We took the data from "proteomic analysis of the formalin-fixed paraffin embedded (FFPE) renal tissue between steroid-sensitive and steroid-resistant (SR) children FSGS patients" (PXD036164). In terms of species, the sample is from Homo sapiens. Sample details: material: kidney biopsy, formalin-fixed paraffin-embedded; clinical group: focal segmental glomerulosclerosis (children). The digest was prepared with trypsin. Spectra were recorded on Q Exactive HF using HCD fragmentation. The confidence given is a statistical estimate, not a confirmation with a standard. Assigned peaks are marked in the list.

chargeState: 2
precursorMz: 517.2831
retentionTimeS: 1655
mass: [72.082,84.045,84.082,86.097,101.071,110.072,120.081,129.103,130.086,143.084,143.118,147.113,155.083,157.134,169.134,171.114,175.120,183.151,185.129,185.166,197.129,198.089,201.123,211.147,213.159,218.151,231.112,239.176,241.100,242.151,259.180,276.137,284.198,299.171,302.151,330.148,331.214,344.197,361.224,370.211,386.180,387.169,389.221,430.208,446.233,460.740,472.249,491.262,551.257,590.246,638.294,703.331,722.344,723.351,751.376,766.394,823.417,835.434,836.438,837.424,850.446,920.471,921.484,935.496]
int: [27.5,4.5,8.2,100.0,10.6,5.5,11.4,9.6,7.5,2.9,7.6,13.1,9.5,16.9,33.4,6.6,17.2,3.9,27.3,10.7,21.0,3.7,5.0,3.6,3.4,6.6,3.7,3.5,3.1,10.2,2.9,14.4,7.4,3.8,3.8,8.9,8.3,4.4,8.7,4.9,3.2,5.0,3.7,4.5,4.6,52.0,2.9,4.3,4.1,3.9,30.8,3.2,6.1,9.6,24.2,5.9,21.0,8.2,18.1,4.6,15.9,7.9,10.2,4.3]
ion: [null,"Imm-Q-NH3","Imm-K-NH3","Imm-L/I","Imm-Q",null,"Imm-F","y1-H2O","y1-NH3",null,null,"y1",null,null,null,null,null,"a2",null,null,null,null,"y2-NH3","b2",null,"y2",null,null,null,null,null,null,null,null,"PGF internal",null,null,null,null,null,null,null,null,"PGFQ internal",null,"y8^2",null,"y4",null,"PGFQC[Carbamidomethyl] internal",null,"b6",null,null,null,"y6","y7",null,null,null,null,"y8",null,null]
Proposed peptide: IPGFQC[Carbamidomethyl]LAK
Probability correct: 99%
Could also be: none
Mods: carbamidomethylation on C6
Calculated mass: 1032.5426 Da
Precursor error: +8.7 ppm
Backbone bonds with an ion: 7 of 8
Species: Homo sapiens
Order not shown by the fragments: F4-Q5